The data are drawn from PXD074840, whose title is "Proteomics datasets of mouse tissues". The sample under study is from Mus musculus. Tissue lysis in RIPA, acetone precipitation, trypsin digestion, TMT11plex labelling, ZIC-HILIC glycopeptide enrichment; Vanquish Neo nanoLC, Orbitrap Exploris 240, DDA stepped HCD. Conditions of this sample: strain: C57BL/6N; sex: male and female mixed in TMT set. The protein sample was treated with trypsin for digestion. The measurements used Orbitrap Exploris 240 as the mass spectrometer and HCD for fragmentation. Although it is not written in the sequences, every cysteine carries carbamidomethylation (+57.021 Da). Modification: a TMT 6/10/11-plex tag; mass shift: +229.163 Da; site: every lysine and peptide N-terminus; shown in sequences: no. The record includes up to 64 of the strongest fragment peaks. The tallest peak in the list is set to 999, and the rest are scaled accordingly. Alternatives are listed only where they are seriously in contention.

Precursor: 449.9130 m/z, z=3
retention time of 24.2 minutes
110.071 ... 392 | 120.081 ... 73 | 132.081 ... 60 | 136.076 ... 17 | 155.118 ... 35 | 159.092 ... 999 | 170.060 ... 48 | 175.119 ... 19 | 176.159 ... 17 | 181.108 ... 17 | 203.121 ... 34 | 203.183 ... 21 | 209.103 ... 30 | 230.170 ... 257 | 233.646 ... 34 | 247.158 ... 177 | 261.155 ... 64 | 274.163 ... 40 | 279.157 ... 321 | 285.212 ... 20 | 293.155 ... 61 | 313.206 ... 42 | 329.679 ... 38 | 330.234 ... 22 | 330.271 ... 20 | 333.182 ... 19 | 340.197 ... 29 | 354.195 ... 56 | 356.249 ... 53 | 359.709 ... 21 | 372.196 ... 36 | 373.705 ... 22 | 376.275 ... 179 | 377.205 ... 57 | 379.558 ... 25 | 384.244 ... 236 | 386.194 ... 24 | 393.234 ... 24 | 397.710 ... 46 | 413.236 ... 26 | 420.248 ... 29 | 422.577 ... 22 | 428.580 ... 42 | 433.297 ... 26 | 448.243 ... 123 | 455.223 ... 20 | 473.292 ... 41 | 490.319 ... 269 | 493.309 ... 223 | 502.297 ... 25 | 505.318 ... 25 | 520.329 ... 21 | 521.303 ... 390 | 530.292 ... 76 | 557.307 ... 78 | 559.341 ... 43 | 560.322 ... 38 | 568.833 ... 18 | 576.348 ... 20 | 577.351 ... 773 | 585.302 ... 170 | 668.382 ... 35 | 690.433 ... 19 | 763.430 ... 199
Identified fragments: imm H (110.071), imm W (159.092), internal AH-CO (181.108), internal AH (209.103), intact tag (230.170), b3++ (293.155), y4-NH3++ (373.705), y1 (376.275), b1 (377.205), b2-CH4SO (384.244), b4++ (386.194), a2 (420.248), precursor-CH4SO+++ (428.580), b2 (448.243), y2-NH3 (473.292), y2 (490.319), b3-CH4SO (521.303), a3 (557.307), y3-H2O (559.341), y3-NH3 (560.322), y3 (577.351), b3 (585.302), y4 (763.430)
Top hit: M(ox)AHWSNK
Conf.: high
Mods: oxidation on M1
Chemical formula: C54[13C]8H96N14[15N]2O15S
Calculated mass: 1346.7171 Da
Error: +0.1 ppm
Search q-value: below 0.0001
Protein: Glutathione S-transferase Mu 1 (Gstm1, P10649)
Stretches of unproven order: none